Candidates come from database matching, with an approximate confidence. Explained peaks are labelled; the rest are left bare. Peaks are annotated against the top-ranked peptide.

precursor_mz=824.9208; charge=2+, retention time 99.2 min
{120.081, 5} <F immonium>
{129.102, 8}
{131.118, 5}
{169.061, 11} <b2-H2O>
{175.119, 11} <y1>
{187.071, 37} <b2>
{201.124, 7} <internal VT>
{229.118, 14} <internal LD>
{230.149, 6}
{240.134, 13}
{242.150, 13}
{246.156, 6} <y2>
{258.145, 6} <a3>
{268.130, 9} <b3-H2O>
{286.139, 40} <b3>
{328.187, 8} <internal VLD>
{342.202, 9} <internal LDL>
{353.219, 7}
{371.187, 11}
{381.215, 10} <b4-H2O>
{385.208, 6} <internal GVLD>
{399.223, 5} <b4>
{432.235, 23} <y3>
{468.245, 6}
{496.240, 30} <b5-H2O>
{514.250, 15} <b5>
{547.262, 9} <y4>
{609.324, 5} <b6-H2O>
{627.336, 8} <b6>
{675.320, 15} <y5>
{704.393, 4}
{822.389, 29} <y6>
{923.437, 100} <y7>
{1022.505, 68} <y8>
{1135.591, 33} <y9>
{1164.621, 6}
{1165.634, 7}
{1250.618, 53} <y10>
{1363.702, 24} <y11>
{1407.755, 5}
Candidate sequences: {"EGVLDLVTFQDWAR": "99%"}
Mods: none; Calculated monoisotopic mass: 1647.8257 Da; Precursor mass error: +0.8 ppm; Share of listed intensity explained: 87%; Backbone bonds with an ion: 12 of 13; Protein: Complement component C9 (A0A8C4F532); Position in protein: 499-512; Taxon: Dicentrarchus labrax; Precursor neutral mass: 1647.827 Da; Order not shown by the fragments: E1-G2

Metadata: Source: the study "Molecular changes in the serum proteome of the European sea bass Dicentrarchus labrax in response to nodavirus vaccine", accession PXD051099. The biological source of the sample is Dicentrarchus labrax. Sample details: material: blood serum. Protease: trypsin. Run on Orbitrap Exploris 480.